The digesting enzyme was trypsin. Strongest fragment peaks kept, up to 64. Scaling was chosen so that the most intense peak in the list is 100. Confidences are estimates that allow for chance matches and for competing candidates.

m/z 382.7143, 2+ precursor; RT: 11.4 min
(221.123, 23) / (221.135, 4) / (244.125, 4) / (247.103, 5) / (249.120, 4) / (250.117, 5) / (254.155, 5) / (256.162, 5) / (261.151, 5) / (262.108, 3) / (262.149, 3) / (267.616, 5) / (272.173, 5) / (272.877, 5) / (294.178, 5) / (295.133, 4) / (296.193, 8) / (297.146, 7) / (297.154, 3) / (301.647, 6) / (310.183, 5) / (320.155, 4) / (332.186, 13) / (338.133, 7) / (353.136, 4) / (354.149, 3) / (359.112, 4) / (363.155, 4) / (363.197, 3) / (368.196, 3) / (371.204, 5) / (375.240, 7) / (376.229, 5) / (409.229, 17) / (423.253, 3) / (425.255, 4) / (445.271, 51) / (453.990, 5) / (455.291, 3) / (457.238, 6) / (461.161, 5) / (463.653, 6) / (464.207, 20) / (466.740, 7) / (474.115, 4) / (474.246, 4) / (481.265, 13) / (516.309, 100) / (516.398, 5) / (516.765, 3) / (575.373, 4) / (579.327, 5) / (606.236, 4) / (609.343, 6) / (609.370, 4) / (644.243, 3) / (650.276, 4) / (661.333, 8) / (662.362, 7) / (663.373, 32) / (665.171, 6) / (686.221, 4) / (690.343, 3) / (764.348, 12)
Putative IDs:
#1 TFALANK - probable, 90%
PTMs: none; Formula: C35H57N9O10; Intensity explained: 45%; Bonds covered: 5 of 6; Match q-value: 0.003
Fragment ions:
(221.123, 23) "a2" / (221.135, 4) "unassigned" / (244.125, 4) "y2-NH3" / (247.103, 5) "unassigned" / (249.120, 4) "b2" / (250.117, 5) "unassigned" / (254.155, 5) "unassigned" / (256.162, 5) "ALA internal" / (261.151, 5) "y2" / (262.108, 3) "unassigned" / (262.149, 3) "unassigned" / (267.616, 5) "unassigned" / (272.173, 5) "unassigned" / (272.877, 5) "unassigned" / (294.178, 5) "unassigned" / (295.133, 4) "unassigned" / (296.193, 8) "unassigned" / (297.146, 7) "unassigned" / (297.154, 3) "unassigned" / (301.647, 6) "unassigned" / (310.183, 5) "unassigned" / (320.155, 4) "b3" / (332.186, 13) "y3" / (338.133, 7) "unassigned" / (353.136, 4) "unassigned" / (354.149, 3) "unassigned" / (359.112, 4) "unassigned" / (363.155, 4) "unassigned" / (363.197, 3) "unassigned" / (368.196, 3) "unassigned" / (371.204, 5) "unassigned" / (375.240, 7) "unassigned" / (376.229, 5) "unassigned" / (409.229, 17) "unassigned" / (423.253, 3) "unassigned" / (425.255, 4) "unassigned" / (445.271, 51) "y4" / (453.990, 5) "unassigned" / (455.291, 3) "unassigned" / (457.238, 6) "unassigned" / (461.161, 5) "unassigned" / (463.653, 6) "unassigned" / (464.207, 20) "unassigned" / (466.740, 7) "unassigned" / (474.115, 4) "unassigned" / (474.246, 4) "unassigned" / (481.265, 13) "unassigned" / (516.309, 100) "y5" / (516.398, 5) "unassigned" / (516.765, 3) "unassigned" / (575.373, 4) "unassigned" / (579.327, 5) "unassigned" / (606.236, 4) "unassigned" / (609.343, 6) "unassigned" / (609.370, 4) "unassigned" / (644.243, 3) "unassigned" / (650.276, 4) "unassigned" / (661.333, 8) "unassigned" / (662.362, 7) "unassigned" / (663.373, 32) "y6" / (665.171, 6) "unassigned" / (686.221, 4) "unassigned" / (690.343, 3) "unassigned" / (764.348, 12) "unassigned"